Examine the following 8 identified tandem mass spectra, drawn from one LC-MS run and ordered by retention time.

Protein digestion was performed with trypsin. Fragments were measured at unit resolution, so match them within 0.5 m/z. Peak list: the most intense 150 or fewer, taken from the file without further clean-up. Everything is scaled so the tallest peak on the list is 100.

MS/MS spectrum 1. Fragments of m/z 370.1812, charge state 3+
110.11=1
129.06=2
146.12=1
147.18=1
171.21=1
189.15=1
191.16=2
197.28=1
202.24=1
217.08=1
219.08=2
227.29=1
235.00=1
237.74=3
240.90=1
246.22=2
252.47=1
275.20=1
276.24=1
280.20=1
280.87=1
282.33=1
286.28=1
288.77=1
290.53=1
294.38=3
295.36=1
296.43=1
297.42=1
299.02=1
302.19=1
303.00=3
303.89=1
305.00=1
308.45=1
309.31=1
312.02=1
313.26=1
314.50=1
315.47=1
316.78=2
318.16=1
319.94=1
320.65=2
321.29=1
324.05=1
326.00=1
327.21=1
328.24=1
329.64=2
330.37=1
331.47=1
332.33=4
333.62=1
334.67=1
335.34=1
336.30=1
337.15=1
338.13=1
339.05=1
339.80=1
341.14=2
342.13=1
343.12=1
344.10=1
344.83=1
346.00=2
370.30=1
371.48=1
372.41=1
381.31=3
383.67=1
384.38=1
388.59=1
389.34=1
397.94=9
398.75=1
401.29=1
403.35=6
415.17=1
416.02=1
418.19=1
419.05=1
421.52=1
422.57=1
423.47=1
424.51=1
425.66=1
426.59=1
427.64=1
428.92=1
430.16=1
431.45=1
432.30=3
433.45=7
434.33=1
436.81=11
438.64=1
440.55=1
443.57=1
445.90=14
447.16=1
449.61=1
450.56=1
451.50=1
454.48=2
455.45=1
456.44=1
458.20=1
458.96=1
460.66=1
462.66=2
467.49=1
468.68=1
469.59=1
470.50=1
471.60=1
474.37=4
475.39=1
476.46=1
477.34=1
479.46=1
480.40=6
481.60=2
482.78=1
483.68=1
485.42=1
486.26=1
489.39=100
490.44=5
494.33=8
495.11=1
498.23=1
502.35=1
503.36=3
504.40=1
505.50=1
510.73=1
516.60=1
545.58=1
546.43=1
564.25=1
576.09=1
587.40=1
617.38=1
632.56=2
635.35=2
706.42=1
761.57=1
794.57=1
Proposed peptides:
* MSEESAAAGKK	confident
Formula: C44H77N13O18S | Explained intensity: 52% | Bond coverage: 6 of 10 | Neutral mass: 1107.522 Da
Identified fragments: y3 at 332.33, y4 at 403.35, y5 at 474.37, y5 2+ at 237.74, y8 2+ at 381.31, y9 2+ at 445.90, y10 2+ at 489.39, b2 at 219.08, y9-H2O 2+ at 436.81, y10-H2O 2+ at 480.40, a2 at 191.16, y5 isotope at 475.39

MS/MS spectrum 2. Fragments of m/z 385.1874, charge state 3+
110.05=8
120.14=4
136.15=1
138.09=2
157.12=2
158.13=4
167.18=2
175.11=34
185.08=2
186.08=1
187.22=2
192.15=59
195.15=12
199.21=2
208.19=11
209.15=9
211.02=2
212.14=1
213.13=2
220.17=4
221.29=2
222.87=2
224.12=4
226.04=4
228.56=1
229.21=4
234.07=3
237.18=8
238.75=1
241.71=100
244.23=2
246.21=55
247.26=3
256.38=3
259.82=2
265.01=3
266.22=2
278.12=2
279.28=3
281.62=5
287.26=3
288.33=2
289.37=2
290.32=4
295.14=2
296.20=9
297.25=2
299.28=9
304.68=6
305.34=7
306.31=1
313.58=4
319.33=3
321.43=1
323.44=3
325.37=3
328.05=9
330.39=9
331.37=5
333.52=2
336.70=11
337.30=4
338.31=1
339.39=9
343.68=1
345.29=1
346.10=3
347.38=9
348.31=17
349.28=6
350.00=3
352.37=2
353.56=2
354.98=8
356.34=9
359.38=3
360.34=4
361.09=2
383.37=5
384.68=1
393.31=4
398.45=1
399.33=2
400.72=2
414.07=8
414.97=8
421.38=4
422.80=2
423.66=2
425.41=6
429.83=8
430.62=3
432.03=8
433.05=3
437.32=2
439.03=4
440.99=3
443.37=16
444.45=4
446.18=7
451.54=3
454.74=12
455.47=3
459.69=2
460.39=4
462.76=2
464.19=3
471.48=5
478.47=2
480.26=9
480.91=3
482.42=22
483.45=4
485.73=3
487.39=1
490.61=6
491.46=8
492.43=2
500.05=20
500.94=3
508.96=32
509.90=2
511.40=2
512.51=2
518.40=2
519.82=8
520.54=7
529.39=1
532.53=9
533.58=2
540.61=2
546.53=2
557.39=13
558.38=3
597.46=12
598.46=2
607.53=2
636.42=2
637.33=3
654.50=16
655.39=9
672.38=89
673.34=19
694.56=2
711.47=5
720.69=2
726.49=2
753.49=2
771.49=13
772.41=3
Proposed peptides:
* HGTFNDVHAR	confident
Formula: C49H72N18O15 | Explained intensity: 55% | Bond coverage: 9 of 9 | Neutral mass: 1152.540 Da
Identified fragments: y1 at 175.11, y2 at 246.21, y3 2+ at 192.15, y4 at 482.42, y4 2+ at 241.71, y5 at 597.46, y5 2+ at 299.28, y6 at 711.47, y6 2+ at 356.34, y8 2+ at 480.26, y9 2+ at 508.96, b2 at 195.15, b3 at 296.20, b4 at 443.37, b5 at 557.39, b6 at 672.38, b6 2+ at 336.70, b7 at 771.49, b8 2+ at 454.74, y9-H2O 2+ at 500.05, immonium F at 120.14, b4 isotope at 444.45, y4 isotope at 483.45, b5 isotope at 558.38, y5 isotope at 598.46, b6 isotope at 673.34, b7 isotope at 772.41

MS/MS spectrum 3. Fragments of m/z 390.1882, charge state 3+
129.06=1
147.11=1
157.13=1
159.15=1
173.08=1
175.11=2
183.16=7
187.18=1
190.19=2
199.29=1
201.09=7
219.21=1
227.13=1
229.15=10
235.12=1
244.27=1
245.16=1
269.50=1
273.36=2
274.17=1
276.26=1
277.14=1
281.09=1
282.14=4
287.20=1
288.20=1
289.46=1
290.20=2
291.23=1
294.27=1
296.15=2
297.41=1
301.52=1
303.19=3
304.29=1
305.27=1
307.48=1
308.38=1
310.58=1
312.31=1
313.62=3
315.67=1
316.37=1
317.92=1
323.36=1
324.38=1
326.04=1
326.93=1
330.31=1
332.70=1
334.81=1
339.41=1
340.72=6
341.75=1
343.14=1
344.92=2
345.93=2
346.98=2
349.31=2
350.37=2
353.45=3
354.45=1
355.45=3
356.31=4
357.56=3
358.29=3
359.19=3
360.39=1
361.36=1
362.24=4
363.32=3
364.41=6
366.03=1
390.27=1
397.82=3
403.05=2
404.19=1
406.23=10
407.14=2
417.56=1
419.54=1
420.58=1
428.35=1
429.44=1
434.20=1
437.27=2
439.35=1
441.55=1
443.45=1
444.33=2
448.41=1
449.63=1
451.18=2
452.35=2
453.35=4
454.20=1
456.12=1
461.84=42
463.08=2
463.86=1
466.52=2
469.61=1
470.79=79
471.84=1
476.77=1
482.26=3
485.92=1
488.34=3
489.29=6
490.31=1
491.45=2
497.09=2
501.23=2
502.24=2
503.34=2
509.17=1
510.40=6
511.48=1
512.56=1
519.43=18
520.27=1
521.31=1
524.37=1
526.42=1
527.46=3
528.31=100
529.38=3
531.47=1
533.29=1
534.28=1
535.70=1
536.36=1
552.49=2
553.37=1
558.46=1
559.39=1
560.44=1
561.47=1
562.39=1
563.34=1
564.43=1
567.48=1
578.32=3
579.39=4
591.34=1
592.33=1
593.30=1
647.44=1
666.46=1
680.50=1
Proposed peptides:
* LDEANHWQR	confident
Formula: C50H73N17O16 | Explained intensity: 58% | Bond coverage: 5 of 8 | Neutral mass: 1167.543 Da
Identified fragments: y2 at 303.19, y3 at 489.29, y6 2+ at 406.23, y7 2+ at 470.79, y8 2+ at 528.31, b2 at 229.15, b3 at 358.29, b6 2+ at 340.72, y7-H2O 2+ at 461.84, y8-H2O 2+ at 519.43, a2 at 201.09, y3 isotope at 490.31

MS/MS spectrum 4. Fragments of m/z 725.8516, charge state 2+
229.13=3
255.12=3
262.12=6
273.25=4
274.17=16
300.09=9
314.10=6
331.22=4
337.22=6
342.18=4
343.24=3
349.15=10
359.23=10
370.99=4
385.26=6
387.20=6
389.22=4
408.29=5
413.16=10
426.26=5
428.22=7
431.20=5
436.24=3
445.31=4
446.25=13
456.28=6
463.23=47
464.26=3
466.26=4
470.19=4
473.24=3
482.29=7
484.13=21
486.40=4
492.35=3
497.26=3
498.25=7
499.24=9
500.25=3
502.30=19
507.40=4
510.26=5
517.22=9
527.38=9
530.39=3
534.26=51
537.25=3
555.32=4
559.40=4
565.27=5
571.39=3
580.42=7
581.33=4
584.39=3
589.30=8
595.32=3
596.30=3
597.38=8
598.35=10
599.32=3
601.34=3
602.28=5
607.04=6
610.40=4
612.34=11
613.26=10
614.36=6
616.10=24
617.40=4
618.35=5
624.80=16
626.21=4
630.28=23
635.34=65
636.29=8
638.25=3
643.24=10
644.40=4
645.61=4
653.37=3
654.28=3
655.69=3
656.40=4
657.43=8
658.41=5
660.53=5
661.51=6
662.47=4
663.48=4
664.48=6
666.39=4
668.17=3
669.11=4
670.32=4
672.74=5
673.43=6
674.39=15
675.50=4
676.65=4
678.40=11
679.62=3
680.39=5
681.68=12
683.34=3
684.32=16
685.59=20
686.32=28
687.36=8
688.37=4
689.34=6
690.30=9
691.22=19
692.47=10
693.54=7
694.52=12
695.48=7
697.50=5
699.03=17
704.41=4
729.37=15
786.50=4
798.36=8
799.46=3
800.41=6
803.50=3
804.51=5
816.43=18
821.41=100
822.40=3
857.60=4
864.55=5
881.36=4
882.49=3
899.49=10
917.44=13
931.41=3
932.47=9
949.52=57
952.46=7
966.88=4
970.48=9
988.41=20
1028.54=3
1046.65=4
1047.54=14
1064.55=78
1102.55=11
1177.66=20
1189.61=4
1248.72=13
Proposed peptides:
* AMALDQVSTGNTSR	confident
Formula: C57H99N19O23S | Explained intensity: 44% | Bond coverage: 10 of 13 | Neutral mass: 1449.689 Da
Identified fragments: y2 at 262.12, y5 at 534.26, y6 at 635.34, y8 at 821.41, y9 at 949.52, y10 at 1064.55, y11 at 1177.66, y11 2+ at 589.30, y12 at 1248.72, y12 2+ at 624.80, y13 2+ at 690.30, b3 at 274.17, b4 at 387.20, b5 at 502.30, b6 at 630.28, b7 at 729.37, b8 at 816.43, b9 at 917.44, b12 at 1189.61, y5-NH3 at 517.22, y6-NH3 at 618.35, y9-NH3 at 932.47, y10-NH3 at 1047.54, b6-H2O at 612.34, b8-H2O at 798.36, b9-H2O at 899.49, a4 at 359.23, a6 at 602.28, y6 isotope at 636.29, y8 isotope at 822.40

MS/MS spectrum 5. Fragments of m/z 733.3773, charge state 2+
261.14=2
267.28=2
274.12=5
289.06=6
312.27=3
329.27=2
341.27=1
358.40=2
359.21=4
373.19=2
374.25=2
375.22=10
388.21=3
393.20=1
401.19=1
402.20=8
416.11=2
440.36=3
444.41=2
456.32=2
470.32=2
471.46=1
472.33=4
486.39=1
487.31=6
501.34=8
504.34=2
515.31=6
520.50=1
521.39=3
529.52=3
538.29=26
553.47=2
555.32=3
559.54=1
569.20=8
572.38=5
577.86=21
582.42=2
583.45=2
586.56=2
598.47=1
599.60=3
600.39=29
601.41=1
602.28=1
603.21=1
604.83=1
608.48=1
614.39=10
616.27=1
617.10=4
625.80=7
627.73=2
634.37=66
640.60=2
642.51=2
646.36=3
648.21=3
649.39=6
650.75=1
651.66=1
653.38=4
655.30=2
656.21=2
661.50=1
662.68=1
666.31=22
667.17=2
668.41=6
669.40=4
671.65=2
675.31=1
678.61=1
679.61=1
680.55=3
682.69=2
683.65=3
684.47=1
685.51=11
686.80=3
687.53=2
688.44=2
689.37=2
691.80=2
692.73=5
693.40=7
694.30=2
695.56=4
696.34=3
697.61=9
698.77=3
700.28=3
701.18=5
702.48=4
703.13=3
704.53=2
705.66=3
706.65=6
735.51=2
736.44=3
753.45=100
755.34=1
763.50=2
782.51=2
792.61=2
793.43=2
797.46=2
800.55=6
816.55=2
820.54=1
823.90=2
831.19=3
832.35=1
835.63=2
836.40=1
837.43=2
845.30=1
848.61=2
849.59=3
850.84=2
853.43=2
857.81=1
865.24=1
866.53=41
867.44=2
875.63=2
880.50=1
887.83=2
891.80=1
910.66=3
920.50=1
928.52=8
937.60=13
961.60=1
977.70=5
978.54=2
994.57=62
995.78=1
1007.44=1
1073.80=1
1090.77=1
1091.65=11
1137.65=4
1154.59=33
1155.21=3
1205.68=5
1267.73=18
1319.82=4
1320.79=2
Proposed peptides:
* VVIC[Carbamidomethyl]GAISQYNNK	confident
Formula: C63H104N18O20S | Explained intensity: 64% | Bond coverage: 11 of 12 | Neutral mass: 1464.740 Da
Identified fragments: y3 at 375.22, y4 at 538.29, y5 at 666.31, y6 at 753.45, y7 at 866.53, y8 at 937.60, y9 at 994.57, y10 at 1154.59, y10 2+ at 577.86, y11 at 1267.73, y11 2+ at 634.37, b3 at 312.27, b4 at 472.33, b6 at 600.39, b8 at 800.55, b9 at 928.52, b10 at 1091.65, b11 at 1205.68, b12 at 1319.82, y4-NH3 at 521.39, y5-NH3 at 649.39, y6-NH3 at 736.44, y10-NH3 at 1137.65, b7-H2O at 695.56, b8-H2O at 782.51, a5 at 501.34, a6 at 572.38, a7 at 685.51, b6 isotope at 601.41, y5 isotope at 667.17, y7 isotope at 867.44, b12 isotope at 1320.79

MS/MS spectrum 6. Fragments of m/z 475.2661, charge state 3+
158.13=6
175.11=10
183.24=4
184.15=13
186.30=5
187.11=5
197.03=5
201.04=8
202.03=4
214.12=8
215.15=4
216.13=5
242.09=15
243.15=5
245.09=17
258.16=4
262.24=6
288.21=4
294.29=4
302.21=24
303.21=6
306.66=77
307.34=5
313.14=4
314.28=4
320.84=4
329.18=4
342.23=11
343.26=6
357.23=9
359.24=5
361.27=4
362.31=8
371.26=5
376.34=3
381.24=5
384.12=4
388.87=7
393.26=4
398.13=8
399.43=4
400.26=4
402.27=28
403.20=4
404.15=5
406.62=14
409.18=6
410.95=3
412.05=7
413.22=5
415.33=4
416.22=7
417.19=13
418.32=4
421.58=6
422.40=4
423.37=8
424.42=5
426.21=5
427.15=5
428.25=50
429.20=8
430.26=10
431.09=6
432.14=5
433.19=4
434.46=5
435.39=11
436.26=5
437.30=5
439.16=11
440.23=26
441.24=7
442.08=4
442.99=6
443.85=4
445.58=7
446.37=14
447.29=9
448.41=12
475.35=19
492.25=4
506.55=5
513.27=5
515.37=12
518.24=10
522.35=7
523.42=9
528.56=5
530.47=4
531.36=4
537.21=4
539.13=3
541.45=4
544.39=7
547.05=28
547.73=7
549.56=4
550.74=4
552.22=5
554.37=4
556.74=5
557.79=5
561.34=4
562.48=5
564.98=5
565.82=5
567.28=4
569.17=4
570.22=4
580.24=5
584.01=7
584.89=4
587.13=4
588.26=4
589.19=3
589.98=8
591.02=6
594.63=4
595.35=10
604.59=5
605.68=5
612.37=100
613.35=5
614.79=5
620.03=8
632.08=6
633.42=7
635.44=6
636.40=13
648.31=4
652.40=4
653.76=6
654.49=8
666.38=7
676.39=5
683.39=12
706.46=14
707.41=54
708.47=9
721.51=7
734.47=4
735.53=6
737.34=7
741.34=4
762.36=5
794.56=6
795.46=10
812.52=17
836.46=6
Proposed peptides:
* VNELGVAEPIVQR	confident
Formula: C62H106N18O20 | Explained intensity: 30% | Bond coverage: 7 of 12 | Neutral mass: 1422.776 Da
Identified fragments: y1 at 175.11, y3 at 402.27, y4 at 515.37, b2 at 214.12, b5 at 513.27, b6 2+ at 306.66, b7 at 683.39, b7 2+ at 342.23, b9-H2O 2+ at 446.37, a4 at 428.25, y7 2+ or b8 2+ at 406.62, y5-NH3 or b6-NH3 at 595.35, y5 or b6 at 612.37, y7-NH3 or b8-NH3 at 795.46, y7 or b8 at 812.52, y3 isotope at 403.20

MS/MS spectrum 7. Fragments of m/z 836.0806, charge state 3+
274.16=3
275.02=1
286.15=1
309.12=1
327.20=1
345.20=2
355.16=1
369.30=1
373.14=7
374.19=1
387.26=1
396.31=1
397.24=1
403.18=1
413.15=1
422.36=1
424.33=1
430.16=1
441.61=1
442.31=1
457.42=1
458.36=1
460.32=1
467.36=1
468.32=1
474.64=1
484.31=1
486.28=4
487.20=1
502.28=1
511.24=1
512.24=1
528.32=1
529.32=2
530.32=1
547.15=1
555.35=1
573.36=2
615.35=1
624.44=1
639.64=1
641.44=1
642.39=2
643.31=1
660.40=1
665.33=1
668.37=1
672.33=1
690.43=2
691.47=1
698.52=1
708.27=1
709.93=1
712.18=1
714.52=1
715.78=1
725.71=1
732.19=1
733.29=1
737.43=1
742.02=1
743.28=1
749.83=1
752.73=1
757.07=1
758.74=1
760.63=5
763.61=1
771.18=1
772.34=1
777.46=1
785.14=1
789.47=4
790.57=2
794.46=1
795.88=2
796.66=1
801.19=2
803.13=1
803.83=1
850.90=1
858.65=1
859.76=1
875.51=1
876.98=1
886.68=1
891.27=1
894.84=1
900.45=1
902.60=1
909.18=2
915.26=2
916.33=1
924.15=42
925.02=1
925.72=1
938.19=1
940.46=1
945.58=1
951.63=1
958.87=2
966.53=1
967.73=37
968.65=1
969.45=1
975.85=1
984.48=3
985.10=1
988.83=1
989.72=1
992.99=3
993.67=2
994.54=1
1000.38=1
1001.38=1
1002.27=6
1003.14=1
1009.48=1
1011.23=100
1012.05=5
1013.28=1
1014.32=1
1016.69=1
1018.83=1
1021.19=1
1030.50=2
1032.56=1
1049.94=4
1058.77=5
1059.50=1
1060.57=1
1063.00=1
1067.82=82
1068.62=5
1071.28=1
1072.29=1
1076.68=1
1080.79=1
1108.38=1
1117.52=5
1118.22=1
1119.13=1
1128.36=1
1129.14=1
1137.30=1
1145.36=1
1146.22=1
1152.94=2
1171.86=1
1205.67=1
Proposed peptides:
* SDAVISSPDDTRADSSLVNQTISK	confident
Formula: C102H172N30O43 | Explained intensity: 70% | Bond coverage: 9 of 23 | Neutral mass: 2505.220 Da
Identified fragments: y6 at 690.43, y7 at 789.47, y14 2+ at 760.63, y17 2+ at 924.15, y18 2+ at 967.73, y19 2+ at 1011.23, y20 2+ at 1067.82, y22 2+ at 1152.94, b3 at 274.16, b4 at 373.14, b5 at 486.28, b4 isotope at 374.19, b5 isotope at 487.20, y6 isotope at 691.47, y7 isotope at 790.57

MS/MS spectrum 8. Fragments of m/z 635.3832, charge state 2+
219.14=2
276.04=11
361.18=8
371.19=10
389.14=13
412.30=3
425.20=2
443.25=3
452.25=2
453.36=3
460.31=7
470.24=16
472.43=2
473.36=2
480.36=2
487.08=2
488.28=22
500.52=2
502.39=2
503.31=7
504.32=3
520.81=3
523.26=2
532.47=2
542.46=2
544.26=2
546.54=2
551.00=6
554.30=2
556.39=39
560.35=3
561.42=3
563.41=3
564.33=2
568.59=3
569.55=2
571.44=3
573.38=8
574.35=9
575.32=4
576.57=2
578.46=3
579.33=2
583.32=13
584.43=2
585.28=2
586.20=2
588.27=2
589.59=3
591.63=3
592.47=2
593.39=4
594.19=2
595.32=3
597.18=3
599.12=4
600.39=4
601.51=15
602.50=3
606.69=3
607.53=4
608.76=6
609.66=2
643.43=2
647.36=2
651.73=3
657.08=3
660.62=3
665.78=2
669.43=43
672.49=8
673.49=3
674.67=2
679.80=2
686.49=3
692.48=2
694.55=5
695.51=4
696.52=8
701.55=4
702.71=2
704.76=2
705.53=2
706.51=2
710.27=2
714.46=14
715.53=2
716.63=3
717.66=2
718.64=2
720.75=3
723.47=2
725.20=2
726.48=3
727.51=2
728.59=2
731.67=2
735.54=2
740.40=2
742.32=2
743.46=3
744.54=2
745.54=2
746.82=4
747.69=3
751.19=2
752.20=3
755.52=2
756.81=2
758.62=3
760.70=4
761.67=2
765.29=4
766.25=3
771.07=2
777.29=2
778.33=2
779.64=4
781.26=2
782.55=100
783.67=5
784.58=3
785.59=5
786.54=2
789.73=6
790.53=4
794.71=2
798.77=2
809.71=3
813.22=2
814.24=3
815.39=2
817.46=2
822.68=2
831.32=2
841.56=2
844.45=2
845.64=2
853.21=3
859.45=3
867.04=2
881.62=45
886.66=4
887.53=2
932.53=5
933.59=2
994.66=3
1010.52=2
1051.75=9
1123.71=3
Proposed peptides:
* AM[Oxidation]GLVILPQALK	confident
Formula: C58H104N14O15S | Explained intensity: 52% | Bond coverage: 8 of 11 | Neutral mass: 1268.752 Da
Identified fragments: y5 at 556.39, y6 at 669.43, y7 at 782.55, y8 at 881.62, y9 at 994.66, y10 at 1051.75, b2 at 219.14, b3 at 276.04, b4 at 389.14, b5 at 488.28, b6 at 601.51, b7 at 714.46, b10 at 1010.52, b11 at 1123.71, b4-H2O at 371.19, b5-H2O at 470.24, b6-H2O at 583.32, a4 at 361.18, a5 at 460.31, b6-H2O isotope at 584.43, b6 isotope at 602.50, b7 isotope at 715.53, y7 isotope at 783.67